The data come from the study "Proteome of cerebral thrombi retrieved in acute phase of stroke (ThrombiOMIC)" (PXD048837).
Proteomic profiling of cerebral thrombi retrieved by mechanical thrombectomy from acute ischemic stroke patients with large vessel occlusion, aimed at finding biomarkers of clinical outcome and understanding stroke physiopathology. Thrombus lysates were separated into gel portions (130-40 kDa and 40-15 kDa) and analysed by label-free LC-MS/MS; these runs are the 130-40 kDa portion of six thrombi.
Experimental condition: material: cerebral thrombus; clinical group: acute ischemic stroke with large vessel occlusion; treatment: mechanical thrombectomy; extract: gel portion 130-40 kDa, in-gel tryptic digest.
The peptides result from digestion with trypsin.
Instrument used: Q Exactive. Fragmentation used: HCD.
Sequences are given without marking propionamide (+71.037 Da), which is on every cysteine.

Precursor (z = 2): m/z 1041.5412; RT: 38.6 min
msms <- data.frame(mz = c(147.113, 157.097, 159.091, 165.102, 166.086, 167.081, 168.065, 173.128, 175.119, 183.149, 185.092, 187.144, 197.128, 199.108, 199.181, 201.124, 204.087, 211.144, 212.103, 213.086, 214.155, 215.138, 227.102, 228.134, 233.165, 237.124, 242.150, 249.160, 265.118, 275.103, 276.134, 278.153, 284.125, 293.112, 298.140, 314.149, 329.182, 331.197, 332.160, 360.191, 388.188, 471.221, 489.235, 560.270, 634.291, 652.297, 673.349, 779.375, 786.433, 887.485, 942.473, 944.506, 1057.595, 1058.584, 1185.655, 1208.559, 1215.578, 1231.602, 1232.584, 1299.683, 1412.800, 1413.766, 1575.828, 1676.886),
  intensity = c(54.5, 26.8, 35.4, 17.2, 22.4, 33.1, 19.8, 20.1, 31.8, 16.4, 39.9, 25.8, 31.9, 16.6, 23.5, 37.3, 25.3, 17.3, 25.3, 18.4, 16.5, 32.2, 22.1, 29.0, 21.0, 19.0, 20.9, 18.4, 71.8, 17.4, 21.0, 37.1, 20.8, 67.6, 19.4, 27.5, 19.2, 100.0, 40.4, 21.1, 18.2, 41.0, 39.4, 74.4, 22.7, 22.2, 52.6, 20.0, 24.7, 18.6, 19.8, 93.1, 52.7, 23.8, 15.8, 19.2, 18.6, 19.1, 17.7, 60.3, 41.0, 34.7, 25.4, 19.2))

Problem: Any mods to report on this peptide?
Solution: Negative.

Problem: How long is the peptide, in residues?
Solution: Peptide length = 19 residues.

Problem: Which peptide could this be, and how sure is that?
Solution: EYLTYLNQLGTLLGGDPSK
Posterior probability: 0.99

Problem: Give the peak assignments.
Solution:
y3	331.197
y10	944.506
y6	560.270
a2	265.118
b2	293.112
y13	1299.683
y1	147.113
y11	1057.595
y7	673.349
y14	1412.800
internal-PS	185.092
b4-18	489.235
internal-PS-18	167.081
internal-LT	215.138
internal-LT-18	197.128
internal-LN	228.134
internal-PS-28	157.097
internal-LT-28	187.144
y15	1575.828
y8	786.433
b5-18	652.297
internal-QL	242.150
y16	1676.886
y9	887.485
internal-DP	213.086
b3-18	388.188
b2-18	275.103
internal-QL-28	214.155
y12	1185.655